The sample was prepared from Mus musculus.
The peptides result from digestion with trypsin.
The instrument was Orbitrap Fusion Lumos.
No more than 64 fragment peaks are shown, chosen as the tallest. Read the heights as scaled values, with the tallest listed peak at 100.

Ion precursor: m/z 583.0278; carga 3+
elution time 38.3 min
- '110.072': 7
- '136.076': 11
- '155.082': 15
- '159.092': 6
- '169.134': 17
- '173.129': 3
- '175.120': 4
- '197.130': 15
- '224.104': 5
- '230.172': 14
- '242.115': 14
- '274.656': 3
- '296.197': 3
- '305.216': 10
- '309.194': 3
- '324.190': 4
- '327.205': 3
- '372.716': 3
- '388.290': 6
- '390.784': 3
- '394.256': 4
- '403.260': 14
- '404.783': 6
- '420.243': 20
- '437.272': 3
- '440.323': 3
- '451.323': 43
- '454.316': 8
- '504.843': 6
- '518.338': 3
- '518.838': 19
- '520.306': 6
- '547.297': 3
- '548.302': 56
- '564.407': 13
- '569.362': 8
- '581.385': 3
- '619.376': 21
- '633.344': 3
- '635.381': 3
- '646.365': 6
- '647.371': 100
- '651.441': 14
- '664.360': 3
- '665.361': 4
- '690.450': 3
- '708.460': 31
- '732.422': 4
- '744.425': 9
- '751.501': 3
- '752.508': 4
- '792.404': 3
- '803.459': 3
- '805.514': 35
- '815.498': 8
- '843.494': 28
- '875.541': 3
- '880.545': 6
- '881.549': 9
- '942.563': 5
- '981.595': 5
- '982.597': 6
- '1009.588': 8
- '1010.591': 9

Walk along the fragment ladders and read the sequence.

The precursor appears at m/z 583.0278 with charge 3+; its neutral mass is 1746.062 Da.

y fragments, read from the C-terminus, starting with one water and one proton (19.018):
y1 451.323: +432.305 = K(+304.21)
y2 564.407: +113.084 = L/I
y3 651.441: +87.034 = S
y4 708.460: +57.019 = G
y5 805.514: +97.054 = P
From the last y ion up to MH+: 941.55 = a stretch that the mass alone does not identify

b-ion series, N-terminus onward, starting at 1.007 (a proton):
b1 420.243: +419.236 = D with the terminal +304.21
b2 548.302: +128.059 = Q
b3 647.371: +99.069 = V
b4 744.425: +97.054 = P
b5 843.494: +99.069 = V
b6 942.563: +99.069 = V

Answer: the peptide is [TMTpro]-DQVPVVPGSLK[TMTpro], with calculated mass 1746.054 Da. These steps cannot tell L from I.

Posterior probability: 0.99
Identified fragments: internal PG at 155.082, internal VP-CO at 169.134, internal VP at 197.130, internal PGS-H2O at 224.104, internal PGS at 242.115, internal VPV at 296.197, tag ion at 305.216, y5-H2O++ at 394.256, y5++ at 403.260, b1 at 420.243, y1 at 451.323, a2 at 520.306, b2 at 548.302, y2 at 564.407, a3 at 619.376, b3 at 647.371, y3 at 651.441, y4-H2O at 690.450, y4 at 708.460, b4 at 744.425, y5 at 805.514, a5 at 815.498, b5 at 843.494, b6 at 942.563